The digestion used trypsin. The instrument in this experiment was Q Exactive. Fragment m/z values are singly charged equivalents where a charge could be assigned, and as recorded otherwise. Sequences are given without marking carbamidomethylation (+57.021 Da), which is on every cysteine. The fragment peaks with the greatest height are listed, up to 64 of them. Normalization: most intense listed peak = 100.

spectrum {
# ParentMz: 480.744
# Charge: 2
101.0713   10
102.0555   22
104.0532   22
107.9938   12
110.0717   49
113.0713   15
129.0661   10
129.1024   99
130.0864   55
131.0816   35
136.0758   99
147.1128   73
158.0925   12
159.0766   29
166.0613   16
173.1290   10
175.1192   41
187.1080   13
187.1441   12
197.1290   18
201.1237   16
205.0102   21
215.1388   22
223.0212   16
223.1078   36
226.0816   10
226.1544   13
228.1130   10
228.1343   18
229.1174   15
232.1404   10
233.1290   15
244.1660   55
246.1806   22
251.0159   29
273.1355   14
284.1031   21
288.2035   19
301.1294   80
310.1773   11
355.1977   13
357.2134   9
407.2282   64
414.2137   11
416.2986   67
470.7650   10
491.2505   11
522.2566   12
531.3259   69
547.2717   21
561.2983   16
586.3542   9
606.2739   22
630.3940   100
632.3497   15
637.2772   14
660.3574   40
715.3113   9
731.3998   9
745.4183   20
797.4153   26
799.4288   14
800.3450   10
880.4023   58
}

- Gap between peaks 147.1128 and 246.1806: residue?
  The gap is 99.0678, which matches valine (V), residue mass 99.0684.

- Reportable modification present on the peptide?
  Nope.

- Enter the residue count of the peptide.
  8 amino acid residues.

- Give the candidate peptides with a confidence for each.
  YHIGDEVK (very high)

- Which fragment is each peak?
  {"147.1128": "y1 +K", "246.1806": "y2 +V", "547.2717": "y5 +GDE", "660.3574": "y6 +I", "797.4153": "y7 +H", "301.1294": "b2 +YH", "414.2137": "b3 +I", "715.3113": "b6 +GDE", "129.1024": "y1-18", "130.0864": "y1-17", "357.2134": "y3-18", "273.1355": "a2", "102.0555": "Imm-E", "110.0717": "Imm-H", "136.0758": "Imm-Y"}